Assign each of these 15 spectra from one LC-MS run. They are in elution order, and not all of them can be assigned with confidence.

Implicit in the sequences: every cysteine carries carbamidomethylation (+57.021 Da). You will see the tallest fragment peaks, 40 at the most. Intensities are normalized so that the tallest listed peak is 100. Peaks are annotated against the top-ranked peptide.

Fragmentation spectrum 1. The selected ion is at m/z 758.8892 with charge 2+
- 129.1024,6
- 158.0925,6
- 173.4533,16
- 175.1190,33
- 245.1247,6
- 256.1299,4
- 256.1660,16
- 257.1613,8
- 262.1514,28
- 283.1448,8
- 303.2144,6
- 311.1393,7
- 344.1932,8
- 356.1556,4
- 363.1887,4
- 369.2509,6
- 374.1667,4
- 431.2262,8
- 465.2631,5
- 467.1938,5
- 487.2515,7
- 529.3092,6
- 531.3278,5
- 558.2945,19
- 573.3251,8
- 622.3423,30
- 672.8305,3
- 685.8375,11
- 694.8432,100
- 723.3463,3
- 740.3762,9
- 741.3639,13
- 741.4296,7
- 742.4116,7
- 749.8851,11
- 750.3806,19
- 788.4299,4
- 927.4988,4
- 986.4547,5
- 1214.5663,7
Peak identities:
- 303.21: y2 +RK
- 531.33: y4 +VE
- 788.43: y6 +QE
- 529.31: y8^2+ +IR
- 622.34: y10^2+ +GE
- 986.45: b9
- 1214.57: b11 +VE
- 685.84: b12^2+ +R
- 129.10: y1-18
- 927.50: y7-17
- 749.89: parent-18^2+
- 750.38: parent-17^2+
Matches:
1. GTDGEIRQEVERK | very high, 99%

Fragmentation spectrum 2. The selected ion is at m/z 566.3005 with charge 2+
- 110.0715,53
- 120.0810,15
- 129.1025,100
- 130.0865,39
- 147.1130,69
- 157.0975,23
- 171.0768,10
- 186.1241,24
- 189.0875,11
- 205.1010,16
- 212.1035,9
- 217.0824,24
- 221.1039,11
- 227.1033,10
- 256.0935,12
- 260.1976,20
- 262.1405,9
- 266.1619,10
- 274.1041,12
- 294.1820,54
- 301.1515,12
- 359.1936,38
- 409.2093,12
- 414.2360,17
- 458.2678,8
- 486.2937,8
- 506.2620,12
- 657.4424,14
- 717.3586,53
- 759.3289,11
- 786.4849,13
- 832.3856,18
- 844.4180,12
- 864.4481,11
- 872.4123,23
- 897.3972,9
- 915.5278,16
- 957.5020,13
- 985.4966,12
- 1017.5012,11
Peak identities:
- 147.11: y1 +K
- 260.20: y2 +L
- 657.44: y6
- 786.48: y7 +E
- 915.53: y8 +E
- 458.27: y8^2+
- 217.08: b2 +TD
- 759.33: b7
- 872.41: b8 +L
- 985.50: b9 +L
- 129.10: y1-18
- 130.09: y1-17
- 189.09: a2
- 844.42: a8
- 957.50: a9
Matches:
1. TDEEGRALLK | high, 90%
Further peaks fit a co-eluting peptide: IGKDPNFPDK (2+), giving y2 262.14, y3 359.19, b4 414.24, y4 506.26, y6 717.36, y7 832.39, y9 1017.50

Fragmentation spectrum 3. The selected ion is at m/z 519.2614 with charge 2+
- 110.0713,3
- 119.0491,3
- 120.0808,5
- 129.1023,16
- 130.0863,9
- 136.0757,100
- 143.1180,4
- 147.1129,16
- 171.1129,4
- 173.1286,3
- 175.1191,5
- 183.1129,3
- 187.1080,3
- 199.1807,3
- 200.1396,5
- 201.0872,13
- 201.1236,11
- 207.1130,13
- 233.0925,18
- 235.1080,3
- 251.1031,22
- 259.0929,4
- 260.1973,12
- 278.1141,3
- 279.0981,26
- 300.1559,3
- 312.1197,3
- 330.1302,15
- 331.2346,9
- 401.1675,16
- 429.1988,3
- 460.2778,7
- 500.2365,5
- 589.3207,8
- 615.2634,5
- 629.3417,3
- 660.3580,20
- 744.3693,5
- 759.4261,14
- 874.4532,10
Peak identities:
- 147.11: y1 +K
- 260.20: y2 +I
- 331.23: y3 +A
- 460.28: y4 +E
- 589.32: y5 +E
- 660.36: y6 +A
- 759.43: y7 +V
- 874.45: y8 +D
- 279.10: b2 +YD
- 129.10: y1-18
- 130.09: y1-17
- 251.10: a2
- 143.12: int. VA-28
- 171.11: int. VA
- 201.09: int. AE
- 259.09: int. EE
- 300.16: int. VAE
- 312.12: int. AEE-18
- 330.13: int. AEE
- 401.17: int. AEEA
- 429.20: int. VAEE
- 136.08: immonium Y
Matches:
1. YDVAEEAIK | very high, 99%

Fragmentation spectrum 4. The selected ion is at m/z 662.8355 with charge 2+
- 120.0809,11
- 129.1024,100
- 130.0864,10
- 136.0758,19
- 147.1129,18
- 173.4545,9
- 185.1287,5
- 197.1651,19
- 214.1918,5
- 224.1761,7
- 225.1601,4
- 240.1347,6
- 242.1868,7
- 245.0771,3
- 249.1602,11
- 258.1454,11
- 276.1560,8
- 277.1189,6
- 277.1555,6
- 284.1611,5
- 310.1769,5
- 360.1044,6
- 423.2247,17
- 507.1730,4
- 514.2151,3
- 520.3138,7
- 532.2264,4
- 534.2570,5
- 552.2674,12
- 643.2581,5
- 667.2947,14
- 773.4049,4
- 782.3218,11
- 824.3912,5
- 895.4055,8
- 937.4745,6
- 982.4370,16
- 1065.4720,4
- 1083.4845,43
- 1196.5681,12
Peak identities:
- 147.11: y1 +K
- 276.16: y2 +E
- 423.22: y3 +F
- 552.27: y4 +E
- 667.29: y5 +D
- 782.32: y6 +D
- 895.41: y7 +L
- 982.44: y8 +S
- 1083.48: y9 +T
- 1196.57: y10 +I
- 242.19: b2 +KI
- 773.40: b7
- 129.10: y1-18
- 130.09: y1-17
- 258.15: y2-18
- 534.26: y4-18
- 1065.47: y9-18
- 224.18: b2-18
- 225.16: b2-17
- 214.19: a2
- 245.08: int. DE
- 277.12: int. EF
- 360.10: int. DDE
- 507.17: int. DDEF
- 120.08: immonium F
Matches:
1. KITSLDDEFEK | very high, 99%

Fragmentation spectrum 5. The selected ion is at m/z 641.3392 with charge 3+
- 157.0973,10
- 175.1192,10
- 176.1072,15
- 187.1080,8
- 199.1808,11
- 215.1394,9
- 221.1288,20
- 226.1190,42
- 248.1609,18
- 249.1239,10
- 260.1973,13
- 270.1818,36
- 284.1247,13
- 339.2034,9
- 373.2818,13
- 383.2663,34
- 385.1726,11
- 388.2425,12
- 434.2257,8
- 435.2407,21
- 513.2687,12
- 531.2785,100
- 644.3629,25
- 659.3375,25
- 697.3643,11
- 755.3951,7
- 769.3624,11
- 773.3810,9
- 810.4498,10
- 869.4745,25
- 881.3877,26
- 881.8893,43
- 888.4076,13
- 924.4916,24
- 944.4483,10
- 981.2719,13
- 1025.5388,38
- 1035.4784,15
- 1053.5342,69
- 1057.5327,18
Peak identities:
- 248.16: y2 +TK
- 434.23: y4 +GE
- 531.28: y5 +P
- 644.36: y6 +I
- 869.47: y8 +PQ
- 435.24: y8^2+
- 697.36: b7
- 810.45: b8 +I
- 924.49: b10 +GG
- 1053.53: b11 +E
- 513.27: y5-18
- 755.40: y7-17
- 1025.54: a11
- 284.12: int. GEP
- 339.20: int. PQI
- 385.17: int. PGET
Matches:
1. SGGPIREIGGEPQIPGETK | high, 90%
Further peaks fit a co-eluting peptide: FTFDNPTAENK (2+), giving b2 249.12, y6 659.34, y7 773.38, y8 888.41, y9 1035.48

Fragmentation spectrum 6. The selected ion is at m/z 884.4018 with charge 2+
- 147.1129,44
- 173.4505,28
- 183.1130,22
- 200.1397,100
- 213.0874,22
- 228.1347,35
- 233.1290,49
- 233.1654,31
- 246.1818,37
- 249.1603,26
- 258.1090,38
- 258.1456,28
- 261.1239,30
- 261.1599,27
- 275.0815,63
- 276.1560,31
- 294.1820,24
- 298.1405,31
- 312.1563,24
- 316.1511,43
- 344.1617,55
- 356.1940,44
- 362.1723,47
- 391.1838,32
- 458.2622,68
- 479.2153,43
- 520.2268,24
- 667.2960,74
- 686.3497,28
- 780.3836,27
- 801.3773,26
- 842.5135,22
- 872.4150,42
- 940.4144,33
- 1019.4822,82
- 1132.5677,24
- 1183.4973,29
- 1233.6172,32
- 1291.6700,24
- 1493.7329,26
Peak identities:
- 147.11: y1 +K
- 246.18: y2 +V
- 458.26: y4 +PD
- 686.35: y6 +NN
- 801.38: y7 +D
- 872.42: y8 +A
- 1019.48: y9 +F
- 1132.57: y10 +I
- 1233.62: y11 +T
- 1493.73: y13 +PY
- 275.08: b2 +NC
- 312.16: int. PDV
- 344.16: int. PYT-18
- 362.17: int. PYT
Matches:
1. NCPYTIFADNNPDVK | very high, 99%
Further peaks fit a co-eluting peptide: NLQEVNECIFEDEK (2+), giving b2 228.13, y2 276.16, b3 356.19, y3 391.18, y4 520.23, y5 667.30, y6 780.38, y7 940.41, y9 1183.50

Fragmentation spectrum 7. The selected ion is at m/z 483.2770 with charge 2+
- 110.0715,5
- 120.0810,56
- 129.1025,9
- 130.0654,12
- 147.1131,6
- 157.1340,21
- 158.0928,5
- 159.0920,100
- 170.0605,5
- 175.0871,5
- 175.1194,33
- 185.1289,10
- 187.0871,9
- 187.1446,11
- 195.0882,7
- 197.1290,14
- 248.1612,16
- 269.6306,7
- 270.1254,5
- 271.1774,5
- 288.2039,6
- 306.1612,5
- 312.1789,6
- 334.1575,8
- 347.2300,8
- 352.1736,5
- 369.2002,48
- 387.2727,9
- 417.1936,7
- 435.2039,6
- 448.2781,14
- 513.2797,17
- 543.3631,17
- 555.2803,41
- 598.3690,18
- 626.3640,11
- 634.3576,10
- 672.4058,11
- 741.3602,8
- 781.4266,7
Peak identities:
- 147.11: y1 +K
- 248.16: y2 +T
- 347.23: y3 +V
- 448.28: y4 +T
- 634.36: y5 +W
- 781.43: y6 +F
- 185.13: b2 +LA
- 129.10: y1-18
- 157.13: a2
- 306.16: int. FW-28
- 334.16: int. FW
- 417.19: int. FWT-18
- 435.20: int. FWT
- 120.08: immonium F
- 159.09: immonium W
Matches:
1. LAFWTVTK | very high, 99%
Further peaks fit a co-eluting peptide: ERVQLFEGVVIR (3+), giving y1 175.12, y2 288.20, y3 387.27, b4 513.28, y5 543.36, b5 626.36, y6 672.41

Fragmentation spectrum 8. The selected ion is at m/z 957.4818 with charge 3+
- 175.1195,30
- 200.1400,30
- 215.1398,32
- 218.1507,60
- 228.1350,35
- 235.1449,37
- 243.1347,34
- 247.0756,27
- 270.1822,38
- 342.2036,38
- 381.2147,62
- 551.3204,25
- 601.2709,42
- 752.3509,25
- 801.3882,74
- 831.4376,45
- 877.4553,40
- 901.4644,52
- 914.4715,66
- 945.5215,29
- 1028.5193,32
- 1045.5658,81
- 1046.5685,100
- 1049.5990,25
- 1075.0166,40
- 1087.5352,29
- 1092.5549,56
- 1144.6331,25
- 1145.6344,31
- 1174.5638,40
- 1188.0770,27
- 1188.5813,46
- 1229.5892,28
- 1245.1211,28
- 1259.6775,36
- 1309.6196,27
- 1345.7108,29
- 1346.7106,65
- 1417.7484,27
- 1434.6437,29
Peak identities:
- 218.15: y2 +AK
- 381.21: y3 +Y
- 551.32: y5 +GI
- 601.27: b6
- 801.39: b8 +SI
- 914.47: b9 +I
- 1028.52: b10 +N
- 1229.59: b12 +SN
- 200.14: y2-18
- 228.14: int. AVG
- 270.18: int. VGI
Matches:
1. GNSRADSIINSNMNM[+15.9949]TLGKEAVGIYAK | low, 55%
2. GNSRADSIINSNM[+15.9949]NMTLGKEAVGIYAK | very low, 35%
Further peaks fit a co-eluting peptide: MDFTASNVTINENISVR (2+), giving y1 175.12, b2 247.08, y7 831.44, y9 1045.57, y10 1144.63, y12 1345.71

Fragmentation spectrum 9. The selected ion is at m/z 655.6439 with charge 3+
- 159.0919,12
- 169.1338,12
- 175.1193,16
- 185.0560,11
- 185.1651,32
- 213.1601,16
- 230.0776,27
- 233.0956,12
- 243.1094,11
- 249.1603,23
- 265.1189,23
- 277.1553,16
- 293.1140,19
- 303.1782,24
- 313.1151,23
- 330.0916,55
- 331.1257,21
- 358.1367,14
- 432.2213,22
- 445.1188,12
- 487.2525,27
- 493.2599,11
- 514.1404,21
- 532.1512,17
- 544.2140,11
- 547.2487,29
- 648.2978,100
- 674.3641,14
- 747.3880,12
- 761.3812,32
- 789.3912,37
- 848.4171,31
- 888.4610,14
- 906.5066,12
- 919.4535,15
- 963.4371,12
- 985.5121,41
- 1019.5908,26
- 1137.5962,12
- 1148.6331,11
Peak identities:
- 674.36: y5
- 789.39: y6 +D
- 888.46: y7 +V
- 985.51: y8 +P
- 493.26: y8^2+
- 230.08: b2 +DN
- 331.13: b3 +T
- 313.12: b3-18
- 358.14: int. DNQ
- 544.21: int. DNQW
- 159.09: immonium W
Matches:
1. DNTMYIQNPVDNQWVK | high, 90%

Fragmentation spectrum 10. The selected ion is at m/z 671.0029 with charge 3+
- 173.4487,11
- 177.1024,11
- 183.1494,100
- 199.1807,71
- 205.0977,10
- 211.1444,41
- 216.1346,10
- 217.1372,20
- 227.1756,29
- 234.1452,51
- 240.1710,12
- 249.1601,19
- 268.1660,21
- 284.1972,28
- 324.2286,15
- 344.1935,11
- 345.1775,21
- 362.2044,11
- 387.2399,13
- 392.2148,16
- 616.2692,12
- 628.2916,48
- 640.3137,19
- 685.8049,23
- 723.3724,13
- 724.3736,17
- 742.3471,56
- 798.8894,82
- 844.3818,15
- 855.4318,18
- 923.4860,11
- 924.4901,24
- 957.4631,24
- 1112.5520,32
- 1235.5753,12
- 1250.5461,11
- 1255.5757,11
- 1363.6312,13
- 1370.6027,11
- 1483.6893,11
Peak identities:
- 234.15: y2 +SK
- 362.20: y3 +Q
- 640.31: y5 +MF
- 1255.58: y11
- 628.29: y11^2+
- 1370.60: y12 +D
- 685.80: y12^2+
- 1483.69: y13 +L
- 742.35: y13^2+
- 798.89: y14^2+ +L
- 855.43: y15^2+ +I
- 205.10: b2 +FG
- 216.13: y2-18
- 344.19: y3-18
- 345.18: y3-17
- 177.10: a2
- 183.15: int. PI-28
- 199.18: int. IL-28
- 211.14: int. PI
- 227.18: int. IL
- 268.17: int. GPI
- 324.23: int. PIL
Matches:
1. FGPILLDGTREGDMFQSK | very high, 99%

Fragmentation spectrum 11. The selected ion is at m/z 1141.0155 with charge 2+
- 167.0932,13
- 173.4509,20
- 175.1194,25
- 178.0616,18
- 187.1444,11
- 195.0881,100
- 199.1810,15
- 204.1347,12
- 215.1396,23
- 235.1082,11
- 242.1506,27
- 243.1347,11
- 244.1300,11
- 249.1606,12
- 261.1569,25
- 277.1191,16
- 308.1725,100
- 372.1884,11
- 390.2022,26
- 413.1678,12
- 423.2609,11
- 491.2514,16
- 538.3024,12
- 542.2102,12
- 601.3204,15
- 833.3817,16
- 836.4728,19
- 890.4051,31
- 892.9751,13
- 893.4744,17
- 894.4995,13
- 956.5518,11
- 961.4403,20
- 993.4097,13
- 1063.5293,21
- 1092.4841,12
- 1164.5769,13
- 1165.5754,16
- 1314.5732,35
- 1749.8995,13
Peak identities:
- 261.16: y2 +NK
- 390.20: y3 +E
- 833.38: y7
- 890.41: y8 +G
- 961.44: y9 +A
- 1092.48: y10 +M
- 195.09: b2 +GH
- 308.17: b3 +L
- 244.13: y2-17
- 372.19: y3-18
- 167.09: a2
Matches:
1. GHLIGGDNFMFMAGPCSVENK | high, 90%

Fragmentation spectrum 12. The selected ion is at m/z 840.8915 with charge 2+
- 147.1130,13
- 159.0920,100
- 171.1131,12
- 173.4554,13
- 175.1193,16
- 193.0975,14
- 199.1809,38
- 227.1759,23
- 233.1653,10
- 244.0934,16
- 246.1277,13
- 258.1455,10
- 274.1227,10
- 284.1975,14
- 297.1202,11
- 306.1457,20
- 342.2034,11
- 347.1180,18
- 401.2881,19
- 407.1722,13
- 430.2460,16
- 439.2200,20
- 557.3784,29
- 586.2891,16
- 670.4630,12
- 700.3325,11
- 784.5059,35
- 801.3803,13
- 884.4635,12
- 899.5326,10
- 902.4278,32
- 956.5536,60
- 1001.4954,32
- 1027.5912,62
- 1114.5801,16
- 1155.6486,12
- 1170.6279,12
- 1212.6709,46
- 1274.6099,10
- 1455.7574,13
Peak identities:
- 147.11: y1 +K
- 439.22: y3 +YE
- 586.29: y4 +F
- 700.33: y5 +N
- 801.38: y6 +T
- 902.43: y7 +T
- 1001.50: y8 +V
- 1114.58: y9 +I
- 1274.61: y10 +C
- 407.17: b3 +GYW
- 258.15: y2-18
- 193.10: a2
- 159.09: immonium W
Matches:
1. GYWCIVTTNFYEK | very high, 99%
Further peaks fit a co-eluting peptide: LLDQGQAGDNIGVLLR (2+), giving y1 175.12, b2 227.18, b3 342.20, y3 401.29, y5 557.38, y6 670.46, y7 784.51, y8 899.53, y9 956.55, y10 1027.59, y11 1155.65, y12 1212.67, y14 1455.76

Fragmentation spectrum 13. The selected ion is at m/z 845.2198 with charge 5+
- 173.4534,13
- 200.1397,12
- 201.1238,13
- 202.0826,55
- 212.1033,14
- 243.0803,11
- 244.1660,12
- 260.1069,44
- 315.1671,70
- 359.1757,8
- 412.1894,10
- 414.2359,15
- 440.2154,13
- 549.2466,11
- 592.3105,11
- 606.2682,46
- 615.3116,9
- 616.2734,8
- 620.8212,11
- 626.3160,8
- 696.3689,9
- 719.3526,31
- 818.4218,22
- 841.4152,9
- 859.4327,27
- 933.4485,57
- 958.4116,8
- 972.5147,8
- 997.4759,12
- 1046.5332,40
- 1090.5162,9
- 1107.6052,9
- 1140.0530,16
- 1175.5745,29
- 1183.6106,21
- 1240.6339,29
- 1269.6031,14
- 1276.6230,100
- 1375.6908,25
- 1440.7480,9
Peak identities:
- 244.17: y2 +PK
- 696.37: y6
- 859.43: y7 +Y
- 972.51: y8 +I
- 1183.61: y10 +PN
- 592.31: y10^2+
- 1240.63: y11 +G
- 620.82: y11^2+
- 1440.75: y13 +SI
- 260.11: b2 +MQ
- 359.18: b3 +V
- 1269.60: b23^2+
- 841.42: y7-18
- 243.08: b2-17
- 440.22: int. PNLD
Matches:
1. MQVTVIHAGLECGAISMHYPNLDMISIGPNIYDVHTPK | high, 90%
Further peaks fit a co-eluting peptide: SNLVTEIDVLGGEMGR (2+), giving b2 202.08, b3 315.17, b4 414.24, y5 549.25, y6 606.27, y7 719.35, y8 818.42, y9 933.45, y10 1046.53, y11 1175.57, y12 1276.62, y13 1375.69

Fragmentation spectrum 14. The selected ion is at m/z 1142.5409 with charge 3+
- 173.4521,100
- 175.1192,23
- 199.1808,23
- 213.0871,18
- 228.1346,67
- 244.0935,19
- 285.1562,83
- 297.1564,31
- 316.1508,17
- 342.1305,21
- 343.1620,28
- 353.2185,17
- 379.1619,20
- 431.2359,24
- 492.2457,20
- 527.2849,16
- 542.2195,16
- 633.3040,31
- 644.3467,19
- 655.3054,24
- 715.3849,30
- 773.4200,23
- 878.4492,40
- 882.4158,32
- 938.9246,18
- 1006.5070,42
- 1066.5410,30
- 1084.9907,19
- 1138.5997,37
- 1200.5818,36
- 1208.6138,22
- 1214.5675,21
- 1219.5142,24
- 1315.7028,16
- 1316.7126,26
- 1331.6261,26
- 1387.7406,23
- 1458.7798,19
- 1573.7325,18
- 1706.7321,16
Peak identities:
- 175.12: y1 +R
- 431.24: y3 +QQ
- 644.35: y5 +NV
- 715.38: y6 +A
- 878.45: y7 +Y
- 1006.51: y8 +Q
- 1200.58: y10 +GH
- 1331.63: y11 +M
- 1706.73: y14 +DEM
- 938.92: y16^2+ +AV
- 1214.57: y20^2+
- 228.13: b2 +LN
- 285.16: b3 +G
- 316.15: int. ESV
Matches:
1. LNGIGNNESVLFYQAVDEMMGHQYANVQQR | high, 90%

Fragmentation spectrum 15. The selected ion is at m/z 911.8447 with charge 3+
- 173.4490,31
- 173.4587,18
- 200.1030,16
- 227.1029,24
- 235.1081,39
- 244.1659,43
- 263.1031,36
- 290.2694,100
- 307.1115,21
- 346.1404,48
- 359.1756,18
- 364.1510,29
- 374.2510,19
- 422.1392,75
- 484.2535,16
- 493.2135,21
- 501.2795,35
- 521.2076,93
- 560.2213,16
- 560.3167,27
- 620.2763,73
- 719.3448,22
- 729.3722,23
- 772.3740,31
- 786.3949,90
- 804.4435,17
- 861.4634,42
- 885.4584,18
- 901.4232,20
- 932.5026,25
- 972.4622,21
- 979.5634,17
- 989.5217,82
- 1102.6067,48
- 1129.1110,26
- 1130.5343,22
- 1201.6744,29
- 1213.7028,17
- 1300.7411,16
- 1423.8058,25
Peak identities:
- 244.17: y2 +PK
- 979.56: y9
- 1423.81: y13
- 560.22: b5
- 772.37: b7 +VL
- 885.46: b8 +I
Matches:
1. VSEEDVLIAQLIPSFLGGFFTIIPK | high, 90%

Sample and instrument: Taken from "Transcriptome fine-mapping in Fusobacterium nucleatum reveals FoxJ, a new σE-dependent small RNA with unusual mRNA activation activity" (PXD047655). Source organism: Fusobacterium nucleatum subsp. nucleatum ATCC 23726. Recorded for this sample: strain: ATCC 23726; material: cells; genome: NZ_CP028109.1. The proteins were cleaved with trypsin. The spectra come from Orbitrap Fusion, and fragmentation was by HCD.